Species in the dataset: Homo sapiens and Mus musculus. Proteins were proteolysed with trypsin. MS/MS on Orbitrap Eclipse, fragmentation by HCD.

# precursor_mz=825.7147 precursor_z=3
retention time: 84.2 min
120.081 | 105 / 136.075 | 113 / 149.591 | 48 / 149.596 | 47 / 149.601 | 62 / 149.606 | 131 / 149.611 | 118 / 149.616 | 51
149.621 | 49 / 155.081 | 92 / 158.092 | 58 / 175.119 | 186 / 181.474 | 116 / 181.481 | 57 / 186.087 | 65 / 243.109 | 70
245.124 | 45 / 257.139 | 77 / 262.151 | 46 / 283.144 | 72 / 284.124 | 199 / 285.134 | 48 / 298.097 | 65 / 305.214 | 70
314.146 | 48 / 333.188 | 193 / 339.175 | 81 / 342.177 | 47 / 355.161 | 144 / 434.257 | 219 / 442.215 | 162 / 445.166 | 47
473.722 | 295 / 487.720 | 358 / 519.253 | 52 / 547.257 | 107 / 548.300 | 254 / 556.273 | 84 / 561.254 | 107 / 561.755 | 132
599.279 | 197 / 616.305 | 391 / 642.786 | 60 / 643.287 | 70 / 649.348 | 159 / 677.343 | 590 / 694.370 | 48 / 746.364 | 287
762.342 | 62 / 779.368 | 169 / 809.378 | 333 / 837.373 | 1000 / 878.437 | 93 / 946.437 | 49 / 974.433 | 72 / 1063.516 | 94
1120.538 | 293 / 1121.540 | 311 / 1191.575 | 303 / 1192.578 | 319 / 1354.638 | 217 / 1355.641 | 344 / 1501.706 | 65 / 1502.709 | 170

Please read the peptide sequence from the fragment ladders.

The precursor has m/z 825.7147 and charge 3+, which gives a neutral mass of 2474.122 Da.

y ladder as read from the C-terminus, with water plus a proton (19.018) as the base:
y1 175.119: +156.101 = R
y2 262.151: +87.032 = S
y3 333.188: +71.037 = A
y(n) 519.253: +186.065 = maybe W, or A + D, or E + G; order not shown
y(n) 616.305: +97.052 = P
y(n) 779.368: +163.063 = Y
y(n) 878.437: +99.069 = V
y(n) 1063.516: +185.079 = maybe A + N, or G + Q; order not shown
y(n) 1120.538: +57.022 = G
y(n) 1191.575: +71.037 = A
y(n) 1354.638: +163.063 = Y
y(n) 1501.706: +147.068 = F
What is left from the last y ion to MH+: 973.42 = a stretch that the mass alone does not identify

b-ion series, N-terminus onward, starting at 1.007 (a proton):
b1 434.257: +433.250 = E with the terminal +304.21
b2 548.300: +114.043 = N
b3 677.343: +129.043 = E
b4 837.373: +160.030 = C(+57.02)
b5 974.433: +137.060 = H

Result: (+304.21)-ENEC(+57.02)HFYAG[185.079 Da]VYP[186.065 Da]ASR, incomplete where a mass is shown.

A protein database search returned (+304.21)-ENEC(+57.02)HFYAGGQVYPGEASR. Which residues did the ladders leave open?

Gap 185.079 -> GQ (185.080)
Gap 186.065 -> GE (186.064)
The peptide's calculated mass is 2474.125 Da.

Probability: 99%
Peak labels: 175.119 [y(1)] | 262.151 [y(2)] | 333.188 [y(3)] | 519.253 [y(5)] | 616.305 [y(6)] | 779.368 [y(7)] | 878.437 [y(8)] | 1063.516 [y(10)] | 1120.538 [y(11)] | 1191.575 [y(12)] | 1354.638 [y(13)] | 1501.706 [y(14)] | 643.287 [y(17) 3+] | 434.257 [b(1)] | 548.300 [b(2)] | 677.343 [b(3)] | 837.373 [b(4)] | 974.433 [b(5)] | 487.720 [b(5) 2+] | 561.254 [b(6) 2+] | 642.786 [b(7) 2+] | 158.092 [y(1)-NH3] | 245.124 [y(2)-NH3] | 599.279 [y(6)-NH3] | 762.342 [y(7)-NH3] | 649.348 [a(3)] | 809.378 [a(4)] | 946.437 [a(5)] | 155.081 [internal PG] | 186.087 [internal GQ] | 243.109 [internal GGQ] | 257.139 [internal HF-CO] | 284.124 [internal PGE] | 285.134 [internal HF] | 298.097 [internal C(+57.02)H] | 314.146 [internal AGGQ] | 342.177 [internal GGQV] | 355.161 [internal PGEA] | 445.166 [internal C(+57.02)HF] | 120.081 [Imm-F] | 136.075 [Imm-Y] | 305.214 [tag ion] | 561.755 [b(6) 2+ 13C] | 1121.540 [y(11) 13C] | 1192.578 [y(12) 13C] | 1355.641 [y(13) 13C]